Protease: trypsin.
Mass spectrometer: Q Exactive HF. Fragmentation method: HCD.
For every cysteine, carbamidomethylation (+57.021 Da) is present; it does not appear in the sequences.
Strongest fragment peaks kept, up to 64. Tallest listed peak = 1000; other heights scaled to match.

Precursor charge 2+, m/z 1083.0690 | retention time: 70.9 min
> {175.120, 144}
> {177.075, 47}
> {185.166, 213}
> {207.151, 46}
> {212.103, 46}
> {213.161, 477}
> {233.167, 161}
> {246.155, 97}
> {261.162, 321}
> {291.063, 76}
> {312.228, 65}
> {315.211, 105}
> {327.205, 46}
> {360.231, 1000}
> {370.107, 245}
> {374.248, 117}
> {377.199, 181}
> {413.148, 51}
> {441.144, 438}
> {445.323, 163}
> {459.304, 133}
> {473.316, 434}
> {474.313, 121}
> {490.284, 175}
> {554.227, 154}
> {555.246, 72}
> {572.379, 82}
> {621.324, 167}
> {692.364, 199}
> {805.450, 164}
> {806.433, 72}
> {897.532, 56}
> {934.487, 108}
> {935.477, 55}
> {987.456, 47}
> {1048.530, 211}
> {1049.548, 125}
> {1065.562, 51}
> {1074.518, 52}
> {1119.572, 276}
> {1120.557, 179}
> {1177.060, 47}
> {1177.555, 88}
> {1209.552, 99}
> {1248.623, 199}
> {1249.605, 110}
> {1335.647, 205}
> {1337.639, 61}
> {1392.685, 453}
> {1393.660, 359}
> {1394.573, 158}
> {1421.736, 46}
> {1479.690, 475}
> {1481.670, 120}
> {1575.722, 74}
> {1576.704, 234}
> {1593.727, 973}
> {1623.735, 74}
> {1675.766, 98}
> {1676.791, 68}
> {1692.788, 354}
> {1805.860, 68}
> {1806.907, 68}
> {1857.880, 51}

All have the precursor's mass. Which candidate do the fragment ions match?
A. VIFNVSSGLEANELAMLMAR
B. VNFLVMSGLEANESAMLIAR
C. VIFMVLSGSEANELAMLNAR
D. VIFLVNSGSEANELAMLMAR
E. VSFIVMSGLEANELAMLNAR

It is D, VIFLVNSGSEANELAMLMAR.

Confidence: confident
Fragment annotation:
175.120  y_1
185.166  a_2
213.161  b_2
233.167  int IF-CO
246.155  y_2
261.162  int IF
327.205  int LVN
360.231  b_3
374.248  int IFL
377.199  y_3
445.323  a_4
473.316  b_4
490.284  y_4
572.379  b_5
621.324  y_5
692.364  y_6
805.450  y_7
934.487  y_8
1048.530  y_9
1119.572  y_10
1248.623  y_11
1335.647  y_12
1392.685  y_13
1479.690  y_14
1575.722  y_15-H2O
1576.704  y_15-NH3
1593.727  y_15
1675.766  y_16-NH3
1692.788  y_16